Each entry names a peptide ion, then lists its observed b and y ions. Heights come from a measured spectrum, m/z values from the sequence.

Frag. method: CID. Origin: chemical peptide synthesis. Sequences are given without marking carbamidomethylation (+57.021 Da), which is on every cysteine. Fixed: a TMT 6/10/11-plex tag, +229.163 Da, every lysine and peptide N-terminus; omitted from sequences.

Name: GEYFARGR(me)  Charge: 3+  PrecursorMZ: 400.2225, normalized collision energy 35
189.135 27 y1
201.632 3 y3++
237.151 4 y4++
246.156 11 y2
287.192 8 b1
310.685 6 y5++
392.217 100 y6++
416.234 43 b2
456.738 39 y7++
473.294 4 y4
477.256 21 b6++
505.766 22 b7++
579.298 39 b3
726.366 8 b4
797.403 2 b5

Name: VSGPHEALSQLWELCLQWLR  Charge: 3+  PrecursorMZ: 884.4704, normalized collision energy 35
288.203 4 y2
301.674 2 y4++
329.239 2 b1
354.206 5 b5++
416.271 2 b2
418.727 17 b6++
454.245 40 b7++
473.292 8 b3
474.282 26 y3
510.787 20 b8++
554.303 13 b9++
559.295 2 y8++
570.345 5 b4
602.341 25 y4
618.333 57 b10++
652.334 5 y9++
674.875 100 b11++
707.404 7 b5
708.876 5 y10++
715.425 17 y5
767.914 20 b12++
816.422 4 y12++
832.436 98 b13++
836.446 9 b6
872.964 5 y13++
888.978 9 b14++
907.484 5 b7
908.482 4 y14++
968.993 31 b15++
973.004 3 y15++
988.540 32 y7
1020.568 11 b8
1025.535 28 b16++
1041.533 1 y16++
1090.059 78 y17++
1107.600 5 b9
1117.582 32 y8
1118.570 23 y18++
1162.086 5 y19++
1182.604 31 b18++
1235.658 4 b10
1239.146 31 b19++
1303.662 38 y9
1348.742 5 b11
1416.746 8 y10
1544.804 2 y11
1631.836 4 y12

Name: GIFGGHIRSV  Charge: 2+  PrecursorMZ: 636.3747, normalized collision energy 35
287.192 24 b1
361.219 5 y3
400.276 36 b2
456.269 15 b7++
474.303 6 y4
493.283 27 y9++
534.319 100 b8++
547.344 21 b3
577.835 56 b9++
604.366 16 b4
611.362 7 y5
661.387 45 b5
668.384 6 y6
725.405 18 y7
798.446 38 b6
872.474 43 y8
911.530 11 b7
985.558 14 y9

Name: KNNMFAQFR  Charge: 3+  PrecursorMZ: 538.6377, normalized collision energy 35
175.119 10 y1
294.218 5 b1++
322.187 3 y2
351.239 10 b2++
400.200 1 y6++
408.261 31 b3++
450.246 4 y3
473.781 33 b4++
514.243 3 y8++
521.283 13 y4
547.315 29 b5++
582.834 46 b6++
587.428 3 b1
646.863 100 b7++
668.352 21 y5
701.471 1 b2
720.397 37 b8++
799.392 9 y6
913.435 5 y7
1027.478 5 y8
1164.660 1 b6